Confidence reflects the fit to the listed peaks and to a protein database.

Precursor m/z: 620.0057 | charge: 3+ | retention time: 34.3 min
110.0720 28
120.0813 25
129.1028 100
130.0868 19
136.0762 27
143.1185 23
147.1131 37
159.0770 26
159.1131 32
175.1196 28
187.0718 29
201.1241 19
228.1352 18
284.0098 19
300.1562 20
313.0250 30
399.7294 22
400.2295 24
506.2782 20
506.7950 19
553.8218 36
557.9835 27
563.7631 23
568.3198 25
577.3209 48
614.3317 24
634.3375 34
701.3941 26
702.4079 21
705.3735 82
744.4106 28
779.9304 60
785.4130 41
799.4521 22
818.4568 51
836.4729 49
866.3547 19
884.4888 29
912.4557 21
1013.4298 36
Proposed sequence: GELAERQQKLAQMLSR
Confidence in the match: high, 99%
Formula: C77H136N26O25S | Bond coverage: 9 of 15 | Protein match: Meiotic recombination protein DMC1/LIM15 homolog (DMC1, Q14565) | Protein positions: 237-252 | Taxon: Homo sapiens | Neutral mass: 1856.995 Da
Fragment ions: a2 = 159.0770, y1 = 175.1196, b2 = 187.0718, int LS = 201.1241, b3 = 300.1562, y4 = 506.2782, y14^3 = 557.9835, b10-H2O^2 = 568.3198, b10^2 = 577.3209, precursor-NH3^3 = 614.3317, y5 = 634.3375, y6 = 705.3735, y12^2 = 744.4106, y13^2 = 779.9304, y7 = 818.4568, y14^2 = 836.4729, b8 = 912.4557

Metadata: The biological material was derived from Homo sapiens. enzyme=trypsin. The data were collected using HCD fragmentation.